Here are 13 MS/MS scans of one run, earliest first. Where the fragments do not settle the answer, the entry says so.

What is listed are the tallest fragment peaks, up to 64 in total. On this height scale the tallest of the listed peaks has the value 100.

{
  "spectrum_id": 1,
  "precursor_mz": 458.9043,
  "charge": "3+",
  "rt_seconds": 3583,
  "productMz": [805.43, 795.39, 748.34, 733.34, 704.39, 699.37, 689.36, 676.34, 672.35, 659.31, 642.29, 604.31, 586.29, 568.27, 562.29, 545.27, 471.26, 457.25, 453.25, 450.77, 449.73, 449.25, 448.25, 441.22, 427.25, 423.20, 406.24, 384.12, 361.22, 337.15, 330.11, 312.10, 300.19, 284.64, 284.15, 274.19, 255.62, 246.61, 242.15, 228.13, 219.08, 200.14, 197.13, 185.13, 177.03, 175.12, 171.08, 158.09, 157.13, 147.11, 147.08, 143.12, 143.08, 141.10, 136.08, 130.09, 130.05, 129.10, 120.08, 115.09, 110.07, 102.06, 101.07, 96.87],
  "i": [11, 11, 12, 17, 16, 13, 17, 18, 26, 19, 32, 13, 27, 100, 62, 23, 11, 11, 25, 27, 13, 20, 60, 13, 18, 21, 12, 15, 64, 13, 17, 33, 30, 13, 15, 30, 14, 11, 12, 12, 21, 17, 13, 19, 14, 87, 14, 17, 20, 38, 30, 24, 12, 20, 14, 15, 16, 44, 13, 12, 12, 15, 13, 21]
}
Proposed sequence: [Carbamidomethyl]-EGKVDLNNSSVR (prob. 60%); EGK[Carbamidomethyl]VDLNNSSVR (prob. 10%)
Fragment annotation for the first candidate: E immonium = 102.06, y1-NH3+ = 158.09, y1+ = 175.12, int(LN-CO) = 200.14, int(LN) = 228.13, y2+ = 274.19, b5-H2O++ = 284.64, y3+ = 361.22, y4+ = 448.25, b4-H2O+ = 453.25, b4+ = 471.26, y5-NH3+ = 545.27, y5+ = 562.29, b5-H2O+ = 568.27, b5+ = 586.29, y6-NH3+ = 659.31, y6+ = 676.34, b6+ = 699.37, b7-H2O+ = 795.39

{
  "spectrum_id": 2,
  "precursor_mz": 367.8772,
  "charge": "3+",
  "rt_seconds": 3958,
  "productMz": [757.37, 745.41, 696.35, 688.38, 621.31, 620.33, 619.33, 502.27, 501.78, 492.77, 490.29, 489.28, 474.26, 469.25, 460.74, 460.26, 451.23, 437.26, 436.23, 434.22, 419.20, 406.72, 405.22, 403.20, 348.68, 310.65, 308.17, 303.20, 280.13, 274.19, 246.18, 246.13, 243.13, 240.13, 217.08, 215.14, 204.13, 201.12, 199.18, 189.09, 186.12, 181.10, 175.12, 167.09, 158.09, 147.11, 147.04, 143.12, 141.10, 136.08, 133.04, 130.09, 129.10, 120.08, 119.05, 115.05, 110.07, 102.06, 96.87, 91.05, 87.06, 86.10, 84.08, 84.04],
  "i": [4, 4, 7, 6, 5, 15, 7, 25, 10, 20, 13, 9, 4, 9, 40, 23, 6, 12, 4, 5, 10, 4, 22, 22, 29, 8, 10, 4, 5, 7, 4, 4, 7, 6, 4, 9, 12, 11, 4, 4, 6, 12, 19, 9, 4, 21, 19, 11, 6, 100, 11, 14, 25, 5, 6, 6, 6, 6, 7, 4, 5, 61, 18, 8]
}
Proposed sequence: VEK[Carbamidomethyl]VEDVVK (prob. 15%); VEKVED[Carbamidomethyl]VVK (prob. 10%); VEKVE[Carbamidomethyl]DVVK (prob. 10%)
Fragment annotation for the first candidate: E-H2O immonium = 84.04, K-NH3 immonium = 84.08, E immonium = 102.06, y1-H2O+ = 129.10, y1-NH3+ = 130.09, y1+ = 147.11, a2+ = 201.12, y2+ = 246.18, y7++ = 437.26, b8-H2O++ = 469.25, y8-H2O++ = 492.77, y8++ = 501.78, y6+ = 688.38, b6+ = 757.37

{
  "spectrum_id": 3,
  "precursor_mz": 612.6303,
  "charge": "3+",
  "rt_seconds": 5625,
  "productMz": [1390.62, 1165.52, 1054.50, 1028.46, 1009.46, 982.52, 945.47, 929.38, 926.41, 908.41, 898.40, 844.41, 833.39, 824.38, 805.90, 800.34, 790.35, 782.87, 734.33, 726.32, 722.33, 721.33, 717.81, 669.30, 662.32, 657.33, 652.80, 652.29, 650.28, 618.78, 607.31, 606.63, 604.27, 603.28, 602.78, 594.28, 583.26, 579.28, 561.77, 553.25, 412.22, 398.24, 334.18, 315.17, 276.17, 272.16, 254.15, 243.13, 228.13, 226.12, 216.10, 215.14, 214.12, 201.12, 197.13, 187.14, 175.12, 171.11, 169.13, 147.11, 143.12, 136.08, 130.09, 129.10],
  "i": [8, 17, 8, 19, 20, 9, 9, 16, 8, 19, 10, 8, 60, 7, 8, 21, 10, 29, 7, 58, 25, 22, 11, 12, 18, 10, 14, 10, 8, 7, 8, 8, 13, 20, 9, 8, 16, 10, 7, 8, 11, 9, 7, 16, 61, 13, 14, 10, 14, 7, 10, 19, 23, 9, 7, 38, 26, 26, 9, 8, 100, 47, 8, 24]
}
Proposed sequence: unidentified

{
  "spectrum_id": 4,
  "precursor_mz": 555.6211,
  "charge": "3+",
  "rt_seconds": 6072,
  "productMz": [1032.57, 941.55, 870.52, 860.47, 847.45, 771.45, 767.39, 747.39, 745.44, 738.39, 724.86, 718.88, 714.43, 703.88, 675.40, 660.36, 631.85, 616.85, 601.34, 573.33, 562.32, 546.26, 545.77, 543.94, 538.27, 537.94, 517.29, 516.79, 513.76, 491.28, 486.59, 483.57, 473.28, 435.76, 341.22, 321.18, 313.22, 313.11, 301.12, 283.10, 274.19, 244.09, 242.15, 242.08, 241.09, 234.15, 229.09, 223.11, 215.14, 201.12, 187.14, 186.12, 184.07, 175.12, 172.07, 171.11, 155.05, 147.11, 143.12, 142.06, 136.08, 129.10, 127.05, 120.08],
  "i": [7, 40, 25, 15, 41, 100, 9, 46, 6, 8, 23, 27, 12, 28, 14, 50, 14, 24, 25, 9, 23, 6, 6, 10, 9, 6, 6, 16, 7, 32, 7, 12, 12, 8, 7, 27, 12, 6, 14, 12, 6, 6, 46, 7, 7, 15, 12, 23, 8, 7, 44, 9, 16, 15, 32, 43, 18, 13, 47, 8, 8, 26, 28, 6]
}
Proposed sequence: GNSSSSLK[Carbamidomethyl]GDLAGISSK (prob. 75%)
Fragment annotation: y1-H2O+ = 129.10, y1+ = 147.11, b2-NH3+ = 155.05, b2+ = 172.07, y2+ = 234.15, b3-H2O+ = 241.09, b3-NH3+ = 242.08, int(LAG) = 242.15, y3+ = 321.18, y5+ = 491.28, y10++ = 516.79, y6+ = 562.32, y11++ = 573.33, y12++ = 616.85, y13++ = 660.36, y7+ = 675.40, y14++ = 703.88, y15-H2O++ = 738.39, y15++ = 747.39, y9+ = 847.45, y10+ = 1032.57

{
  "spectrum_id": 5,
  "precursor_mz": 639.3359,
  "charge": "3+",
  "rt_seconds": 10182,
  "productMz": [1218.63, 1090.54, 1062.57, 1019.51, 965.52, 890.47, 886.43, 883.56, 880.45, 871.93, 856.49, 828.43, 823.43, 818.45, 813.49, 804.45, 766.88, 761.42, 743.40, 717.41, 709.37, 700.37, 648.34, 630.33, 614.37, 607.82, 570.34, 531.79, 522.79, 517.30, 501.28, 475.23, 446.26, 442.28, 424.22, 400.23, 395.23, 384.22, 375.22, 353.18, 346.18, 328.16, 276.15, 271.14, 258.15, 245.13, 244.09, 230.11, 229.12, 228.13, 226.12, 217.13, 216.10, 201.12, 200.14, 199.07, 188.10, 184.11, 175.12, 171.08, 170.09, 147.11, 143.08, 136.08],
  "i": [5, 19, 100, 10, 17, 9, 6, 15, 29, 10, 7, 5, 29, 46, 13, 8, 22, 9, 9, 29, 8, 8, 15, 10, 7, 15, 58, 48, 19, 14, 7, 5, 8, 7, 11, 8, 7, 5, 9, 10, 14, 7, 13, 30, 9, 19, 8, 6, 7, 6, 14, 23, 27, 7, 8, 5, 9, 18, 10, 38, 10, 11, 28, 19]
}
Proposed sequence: [Carbamidomethyl]-VNIDQAKAEELMAAVEK (prob. 70%)
Fragment annotation: y1+ = 147.11, y2-H2O+ = 258.15, b2+ = 271.14, y2+ = 276.15, y3+ = 375.22, b3+ = 384.22, y4+ = 446.26, y5+ = 517.30, y6-H2O+ = 630.33, y6+ = 648.34, y13-H2O++ = 700.37, y13++ = 709.37, y7+ = 761.42, y14++ = 766.88, y15++ = 823.43, y16-NH3++ = 871.93, y16++ = 880.45, y8+ = 890.47, y9+ = 1019.51, y10+ = 1090.54, y11+ = 1218.63

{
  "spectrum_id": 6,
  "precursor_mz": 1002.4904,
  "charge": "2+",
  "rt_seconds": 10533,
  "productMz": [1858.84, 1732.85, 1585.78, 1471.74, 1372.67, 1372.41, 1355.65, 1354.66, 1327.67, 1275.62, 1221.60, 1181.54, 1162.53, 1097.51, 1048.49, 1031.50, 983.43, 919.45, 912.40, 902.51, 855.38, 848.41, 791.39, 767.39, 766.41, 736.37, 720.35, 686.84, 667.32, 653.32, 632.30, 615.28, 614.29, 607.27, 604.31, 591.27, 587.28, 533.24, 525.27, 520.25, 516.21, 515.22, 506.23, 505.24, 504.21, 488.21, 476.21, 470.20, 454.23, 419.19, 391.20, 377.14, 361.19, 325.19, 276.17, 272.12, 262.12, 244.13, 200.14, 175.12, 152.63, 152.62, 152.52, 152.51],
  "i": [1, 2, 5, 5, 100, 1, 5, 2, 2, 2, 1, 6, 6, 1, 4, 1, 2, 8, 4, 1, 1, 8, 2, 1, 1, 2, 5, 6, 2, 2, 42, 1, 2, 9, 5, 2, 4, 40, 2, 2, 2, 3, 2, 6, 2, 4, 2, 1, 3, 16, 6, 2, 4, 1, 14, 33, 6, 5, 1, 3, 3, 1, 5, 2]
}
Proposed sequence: [Carbamidomethyl]-VDFNVPLNEAGAITDDTR (prob. 60%); VD[Carbamidomethyl]FNVPLNEAGAITDDTR (prob. 10%)
Fragment annotation for the first candidate: y1+ = 175.12, a2+ = 244.13, int(FN) = 262.12, b2+ = 272.12, y2+ = 276.17, int(PLN) = 325.19, int(FNV) = 361.19, int(DFN) = 377.14, y3+ = 391.20, b3+ = 419.19, int(PLNE) = 454.23, int(DFNV) = 476.21, y4-H2O+ = 488.21, a4+ = 505.24, b4-H2O+ = 515.22, b4-NH3+ = 516.21, int(PLNEA) = 525.27, b4+ = 533.24, a5+ = 604.31, y5+ = 607.27, b5-H2O+ = 614.29, b5-NH3+ = 615.28, b5+ = 632.30, y13++ = 686.84, y6+ = 720.35, y14++ = 736.37, y7+ = 791.39, y8+ = 848.41, y9+ = 919.45, y10+ = 1048.49, y11+ = 1162.53, y12+ = 1275.62, y13-H2O+ = 1354.66, y13-NH3+ = 1355.65, y13+ = 1372.67, y14+ = 1471.74, y15+ = 1585.78, y16+ = 1732.85

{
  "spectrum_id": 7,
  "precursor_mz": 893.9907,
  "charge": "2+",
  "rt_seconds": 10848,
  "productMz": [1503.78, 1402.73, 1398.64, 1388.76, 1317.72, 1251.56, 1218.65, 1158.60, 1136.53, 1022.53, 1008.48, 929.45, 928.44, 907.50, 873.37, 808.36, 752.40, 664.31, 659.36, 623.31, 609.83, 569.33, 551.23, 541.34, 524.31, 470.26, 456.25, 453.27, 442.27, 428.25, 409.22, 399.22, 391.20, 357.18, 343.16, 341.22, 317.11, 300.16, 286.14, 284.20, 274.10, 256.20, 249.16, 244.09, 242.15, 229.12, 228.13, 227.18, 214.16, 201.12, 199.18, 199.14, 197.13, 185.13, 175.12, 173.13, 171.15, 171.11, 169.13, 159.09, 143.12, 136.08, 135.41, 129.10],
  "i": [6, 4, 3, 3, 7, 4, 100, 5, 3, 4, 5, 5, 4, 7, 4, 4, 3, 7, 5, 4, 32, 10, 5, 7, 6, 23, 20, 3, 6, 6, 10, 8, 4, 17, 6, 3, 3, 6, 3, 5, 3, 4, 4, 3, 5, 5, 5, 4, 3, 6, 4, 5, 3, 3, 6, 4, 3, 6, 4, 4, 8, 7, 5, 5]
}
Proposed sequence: GLIDAVPVDK[Carbamidomethyl]VVDFSR (prob. 70%)
Fragment annotation: a2+ = 143.12, int(VP-CO) = 169.13, b2+ = 171.11, int(VV-CO) = 171.15, y1+ = 175.12, int(VP) = 197.13, int(VV) = 199.14, int(LI-CO) = 199.18, int(ID-CO) = 201.12, int(LI) = 227.18, int(ID) = 229.12, a3+ = 256.20, b3+ = 284.20, int(DAV) = 286.14, int(IDA) = 300.16, b4+ = 399.22, y3+ = 409.22, a5+ = 442.27, b5+ = 470.26, a6+ = 541.34, b6+ = 569.33, y10++ = 609.83, y5+ = 623.31, y11++ = 659.36, y13++ = 752.40, y7+ = 907.50, y8+ = 1022.53, y10+ = 1218.65, y11+ = 1317.72, y12+ = 1388.76, y13+ = 1503.78

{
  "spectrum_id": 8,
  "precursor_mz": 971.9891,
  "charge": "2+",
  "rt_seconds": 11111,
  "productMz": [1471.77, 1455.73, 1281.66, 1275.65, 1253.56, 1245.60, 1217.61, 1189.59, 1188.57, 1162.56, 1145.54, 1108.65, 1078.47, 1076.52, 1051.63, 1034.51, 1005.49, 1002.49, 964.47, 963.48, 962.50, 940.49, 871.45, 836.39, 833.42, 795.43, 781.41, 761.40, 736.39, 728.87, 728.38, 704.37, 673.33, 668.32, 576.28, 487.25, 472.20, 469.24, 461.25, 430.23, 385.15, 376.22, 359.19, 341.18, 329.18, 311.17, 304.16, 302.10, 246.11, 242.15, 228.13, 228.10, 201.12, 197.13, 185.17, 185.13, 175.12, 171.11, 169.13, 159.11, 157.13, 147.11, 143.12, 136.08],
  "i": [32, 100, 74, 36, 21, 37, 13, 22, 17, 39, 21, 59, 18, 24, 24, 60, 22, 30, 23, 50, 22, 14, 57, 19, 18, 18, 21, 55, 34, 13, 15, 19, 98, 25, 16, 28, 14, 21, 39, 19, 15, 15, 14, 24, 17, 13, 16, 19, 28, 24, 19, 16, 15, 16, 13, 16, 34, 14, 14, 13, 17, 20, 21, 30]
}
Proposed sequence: GIGEDPVLQAW[Oxidation]GPFNQAK (prob. 75%)
Fragment annotation: a2+ = 143.12, y1+ = 147.11, b2+ = 171.11, y2-NH3+ = 201.12, b3+ = 228.13, int(GED) = 302.10, y3-NH3+ = 329.18, b5+ = 472.20, b7+ = 668.32, y6+ = 704.37, y13++ = 736.39, y7+ = 761.40, b8+ = 781.41, b10-H2O+ = 962.50, y8+ = 963.48, y9+ = 1034.51, y10-NH3+ = 1145.54, y10+ = 1162.56, y11+ = 1275.65, y13+ = 1471.77

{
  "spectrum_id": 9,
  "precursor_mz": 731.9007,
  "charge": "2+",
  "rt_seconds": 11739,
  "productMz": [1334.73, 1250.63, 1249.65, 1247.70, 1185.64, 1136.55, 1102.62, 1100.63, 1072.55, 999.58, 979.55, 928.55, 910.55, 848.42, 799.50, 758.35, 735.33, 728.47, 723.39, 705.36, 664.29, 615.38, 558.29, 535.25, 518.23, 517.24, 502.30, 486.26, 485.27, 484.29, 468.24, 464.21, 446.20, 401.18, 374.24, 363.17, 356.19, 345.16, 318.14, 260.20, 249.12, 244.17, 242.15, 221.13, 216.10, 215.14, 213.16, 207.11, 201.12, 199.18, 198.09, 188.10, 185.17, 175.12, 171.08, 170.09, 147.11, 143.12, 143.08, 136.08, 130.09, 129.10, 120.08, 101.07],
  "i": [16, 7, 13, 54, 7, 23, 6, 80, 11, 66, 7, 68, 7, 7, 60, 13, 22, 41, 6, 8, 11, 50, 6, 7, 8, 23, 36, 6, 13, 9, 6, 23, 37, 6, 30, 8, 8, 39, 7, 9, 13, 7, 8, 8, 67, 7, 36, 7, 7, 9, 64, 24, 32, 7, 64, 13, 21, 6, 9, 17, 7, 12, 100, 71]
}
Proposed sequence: [Carbamidomethyl]-ASFTAEALLQNLK (prob. 90%)
Molecular formula: C65H107N17O21 | Precursor error: +2.8 ppm | Matched intensity: 75% | Backbone bonds with an ion: 12 of 12
Fragment annotation: a1+ = 101.07, F immonium = 120.08, y1-H2O+ = 129.10, y1-NH3+ = 130.09, y1+ = 147.11, a2+ = 188.10, b2-H2O+ = 198.09, b2+ = 216.10, int(FT-CO) = 221.13, int(LQ) = 242.15, int(FT) = 249.12, y2+ = 260.20, b3-H2O+ = 345.16, int(LQN) = 356.19, b3+ = 363.17, y3+ = 374.24, b4-H2O+ = 446.20, b4+ = 464.21, y4-H2O+ = 484.29, y4-NH3+ = 485.27, y4+ = 502.30, b5-H2O+ = 517.24, b5+ = 535.25, y5+ = 615.38, precursor-NH3++ = 723.39, y6+ = 728.47, b7+ = 735.33, y7+ = 799.50, b8+ = 848.42, y8+ = 928.55, y9+ = 999.58, y10+ = 1100.63, y11+ = 1247.70, y12+ = 1334.73

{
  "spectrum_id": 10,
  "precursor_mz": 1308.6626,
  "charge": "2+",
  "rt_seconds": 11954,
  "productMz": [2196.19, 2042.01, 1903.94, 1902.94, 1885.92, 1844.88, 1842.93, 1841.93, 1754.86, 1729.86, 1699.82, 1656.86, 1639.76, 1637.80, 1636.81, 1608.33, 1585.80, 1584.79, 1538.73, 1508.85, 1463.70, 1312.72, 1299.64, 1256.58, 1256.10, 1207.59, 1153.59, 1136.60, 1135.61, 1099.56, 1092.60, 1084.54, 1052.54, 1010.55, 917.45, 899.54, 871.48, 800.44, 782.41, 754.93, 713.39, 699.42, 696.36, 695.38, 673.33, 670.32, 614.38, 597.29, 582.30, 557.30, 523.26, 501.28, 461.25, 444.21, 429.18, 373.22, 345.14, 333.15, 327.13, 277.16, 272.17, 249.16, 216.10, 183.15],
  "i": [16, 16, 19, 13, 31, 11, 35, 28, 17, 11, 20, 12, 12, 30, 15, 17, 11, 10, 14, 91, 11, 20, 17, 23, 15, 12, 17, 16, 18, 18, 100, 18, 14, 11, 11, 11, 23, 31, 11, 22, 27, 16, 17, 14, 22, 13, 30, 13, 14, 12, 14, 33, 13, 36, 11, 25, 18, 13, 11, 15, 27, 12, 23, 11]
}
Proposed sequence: none found

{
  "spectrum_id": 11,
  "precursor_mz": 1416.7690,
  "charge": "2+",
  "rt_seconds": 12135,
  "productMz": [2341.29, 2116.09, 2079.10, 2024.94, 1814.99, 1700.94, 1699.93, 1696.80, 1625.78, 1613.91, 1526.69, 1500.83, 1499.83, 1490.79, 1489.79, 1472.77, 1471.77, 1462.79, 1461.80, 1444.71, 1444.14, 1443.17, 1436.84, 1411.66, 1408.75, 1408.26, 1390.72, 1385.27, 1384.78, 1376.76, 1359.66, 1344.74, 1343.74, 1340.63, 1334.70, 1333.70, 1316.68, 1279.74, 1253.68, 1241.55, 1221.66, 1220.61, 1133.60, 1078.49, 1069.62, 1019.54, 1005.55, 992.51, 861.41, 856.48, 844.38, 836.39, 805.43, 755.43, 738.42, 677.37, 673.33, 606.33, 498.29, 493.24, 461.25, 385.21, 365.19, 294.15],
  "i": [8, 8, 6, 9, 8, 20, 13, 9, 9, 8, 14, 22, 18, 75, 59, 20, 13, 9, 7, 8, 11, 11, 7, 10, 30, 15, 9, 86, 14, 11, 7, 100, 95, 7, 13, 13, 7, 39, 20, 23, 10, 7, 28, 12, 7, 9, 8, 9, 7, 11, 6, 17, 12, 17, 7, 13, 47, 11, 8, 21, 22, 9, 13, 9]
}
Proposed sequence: VLN[Deamidated]GLKETYNSLGVPIGATVQAIQAM[Oxidation]K (prob. 85%)
Molecular formula: C125H210N32O40S | Precursor error: +4.6 ppm | Matched intensity: 61% | Backbone bonds with an ion: 18 of 26
Fragment annotation: y2+ = 294.15, y3+ = 365.19, b4+ = 385.21, y4+ = 493.24, b5+ = 498.29, y5+ = 606.33, y6+ = 677.37, b7+ = 755.43, y7+ = 805.43, b8+ = 856.48, y9+ = 1005.55, b9+ = 1019.54, b10+ = 1133.60, b11+ = 1220.61, y13-CH4SO+ = 1279.74, b12-NH3+ = 1316.68, b12+ = 1333.70, b26-H2O++ = 1334.70, y13+ = 1343.74, y13+ isotope = 1344.74, b13+ = 1390.72, precursor-NH3++ = 1408.26, a14+ = 1461.80, a14+ isotope = 1462.79, b14-H2O+ = 1471.77, b14-NH3+ = 1472.77, b14+ = 1489.79, b14+ isotope = 1490.79, y15+ = 1499.83, y15+ isotope = 1500.83, b16+ = 1699.93, b16+ isotope = 1700.94

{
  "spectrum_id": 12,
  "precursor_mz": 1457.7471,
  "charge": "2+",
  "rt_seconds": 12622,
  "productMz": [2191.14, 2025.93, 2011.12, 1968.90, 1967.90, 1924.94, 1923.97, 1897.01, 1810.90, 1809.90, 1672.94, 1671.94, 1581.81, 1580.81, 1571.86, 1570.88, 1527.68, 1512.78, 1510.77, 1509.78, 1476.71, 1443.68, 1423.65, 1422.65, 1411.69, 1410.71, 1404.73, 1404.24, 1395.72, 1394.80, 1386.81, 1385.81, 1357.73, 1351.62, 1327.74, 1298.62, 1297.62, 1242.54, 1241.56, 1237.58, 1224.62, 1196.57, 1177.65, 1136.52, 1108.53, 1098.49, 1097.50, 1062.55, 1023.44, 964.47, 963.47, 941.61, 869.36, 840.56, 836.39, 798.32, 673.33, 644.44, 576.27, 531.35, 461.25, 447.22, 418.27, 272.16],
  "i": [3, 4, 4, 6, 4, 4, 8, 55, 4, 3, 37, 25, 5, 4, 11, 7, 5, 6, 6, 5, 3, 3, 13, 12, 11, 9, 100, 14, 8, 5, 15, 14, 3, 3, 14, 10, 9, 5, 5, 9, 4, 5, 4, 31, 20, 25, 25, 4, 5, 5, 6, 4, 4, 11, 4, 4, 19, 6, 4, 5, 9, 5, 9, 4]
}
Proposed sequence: [Delta:H(2)C(2)]-QVEDTNQAM[Oxidation]AITGGAPAEFTPVLLGITK (prob. 25%)
Fragment annotation: y4+ = 418.27, y5+ = 531.35, y6+ = 644.44, y8+ = 840.56, y9+ = 941.61, y13+ = 1385.81, y13+ isotope = 1386.81, y16+ = 1570.88, y17+ = 1671.94, y17+ isotope = 1672.94

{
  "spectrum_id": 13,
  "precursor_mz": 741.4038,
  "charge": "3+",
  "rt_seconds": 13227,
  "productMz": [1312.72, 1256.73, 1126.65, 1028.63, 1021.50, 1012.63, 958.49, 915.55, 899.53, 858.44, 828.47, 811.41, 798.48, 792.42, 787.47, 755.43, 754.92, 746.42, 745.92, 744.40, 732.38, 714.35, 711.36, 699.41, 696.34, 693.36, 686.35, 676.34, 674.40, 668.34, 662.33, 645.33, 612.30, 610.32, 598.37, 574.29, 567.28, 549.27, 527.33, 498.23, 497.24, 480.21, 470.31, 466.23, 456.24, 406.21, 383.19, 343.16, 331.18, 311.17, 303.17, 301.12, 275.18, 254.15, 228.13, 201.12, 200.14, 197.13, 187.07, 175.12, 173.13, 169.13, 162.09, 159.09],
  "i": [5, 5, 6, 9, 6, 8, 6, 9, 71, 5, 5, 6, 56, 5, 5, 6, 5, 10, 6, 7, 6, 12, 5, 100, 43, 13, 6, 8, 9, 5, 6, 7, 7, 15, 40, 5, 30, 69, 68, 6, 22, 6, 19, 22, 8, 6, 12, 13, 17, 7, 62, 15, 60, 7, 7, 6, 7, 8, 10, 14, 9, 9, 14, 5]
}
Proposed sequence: [Delta:H(2)C(2)]-LYYTFPVGENLTVTAGPVVR (prob. 85%)
Precursor error: +5.1 ppm | Matched intensity: 78% | Backbone bonds with an ion: 14 of 19
Fragment annotation: int(PV-CO) = 169.13, int(TV-CO) = 173.13, y1+ = 175.12, int(GE) = 187.07, int(PV) = 197.13, int(NL-CO) = 200.14, int(TV) = 201.12, int(NL) = 228.13, int(PVG) = 254.15, a2+ = 275.18, int(GEN) = 301.12, b2+ = 303.17, int(PVGE) = 383.19, b3+ = 466.23, y4+ = 470.31, int(PVGEN) = 497.24, y5+ = 527.33, b4-H2O+ = 549.27, b4+ = 567.28, y6+ = 598.37, int(PVGENL) = 610.32, b5-H2O+ = 696.34, y7+ = 699.41, b5+ = 714.35, y15-H2O++ = 745.92, y15-H2O++ isotope = 746.42, y15++ = 754.92, y8+ = 798.48, b6+ = 811.41, y9+ = 899.53, y11+ = 1126.65, y13+ = 1312.72

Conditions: Conditions of this sample: organism: Synechococcus; treatment: cyanophage infection. Proteins were digested with trypsin. Instrument: Q Exactive; fragmentation: HCD.